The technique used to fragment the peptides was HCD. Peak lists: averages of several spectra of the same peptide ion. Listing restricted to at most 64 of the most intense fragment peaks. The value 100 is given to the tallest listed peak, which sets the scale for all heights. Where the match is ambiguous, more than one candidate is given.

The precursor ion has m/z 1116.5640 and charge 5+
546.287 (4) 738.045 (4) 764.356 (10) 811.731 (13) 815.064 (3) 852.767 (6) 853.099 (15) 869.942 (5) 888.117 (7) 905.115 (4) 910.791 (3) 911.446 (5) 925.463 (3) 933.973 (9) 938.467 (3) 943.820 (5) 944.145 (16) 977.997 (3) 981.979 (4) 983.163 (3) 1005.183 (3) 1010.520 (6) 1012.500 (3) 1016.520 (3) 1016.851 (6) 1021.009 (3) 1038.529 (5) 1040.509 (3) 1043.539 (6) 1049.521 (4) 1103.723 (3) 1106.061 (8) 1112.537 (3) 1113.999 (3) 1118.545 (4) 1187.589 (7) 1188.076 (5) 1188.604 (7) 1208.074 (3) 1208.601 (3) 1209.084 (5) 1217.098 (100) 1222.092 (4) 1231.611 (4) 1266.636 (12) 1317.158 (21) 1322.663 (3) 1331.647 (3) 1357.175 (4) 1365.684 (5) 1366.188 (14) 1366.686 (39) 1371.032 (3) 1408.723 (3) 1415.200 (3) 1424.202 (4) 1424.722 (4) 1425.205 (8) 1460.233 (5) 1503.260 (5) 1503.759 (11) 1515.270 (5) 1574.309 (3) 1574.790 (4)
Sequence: WNSGALTSGVHTFPAVLQSSGLYSLSSVVTVPSSSLGTQTYIC[Carbamidomethyl]NVNHKPSNTK (confidence 90%)
Theoretical neutral mass: 5577.7838 Da
Matched intensity: 67%
Bonds covered: 14 of 52
Order not shown by the fragments: W1-L17, S24-L25, S26-V28, P32-T40, Y41-V45, N46-K48, P49-K53
Annotation:
  546.287 y5
  811.731 y22³⁺
  869.942 b17²⁺
  911.446 y25³⁺
  925.463 y8
  933.973 b18²⁺
  1012.500 b20-NH3²⁺
  1021.009 b20²⁺
  1040.509 b21-H2O²⁺
  1049.521 b21²⁺
  1106.061 b22²⁺
  1187.589 b23²⁺
  1188.076 b23²⁺+i
  1208.074 y22-H2O²⁺
  1208.601 y22-NH3²⁺
  1209.084 y22-NH3²⁺+i
  1217.098 y22²⁺
  1222.092 b24-H2O²⁺
  1266.636 y23²⁺
  1317.158 y24²⁺
  1322.663 b26-NH3²⁺
  1365.684 b27-H2O²⁺
  1366.188 b27-NH3²⁺
  1366.686 y25²⁺
  1415.200 b28-H2O²⁺
  1424.202 b28²⁺
  1424.722 b28²⁺+i
  1425.205 b28²⁺+2i
  1503.260 y28²⁺
  1503.759 y28²⁺+i
  1515.270 b30-H2O²⁺
  1574.790 y13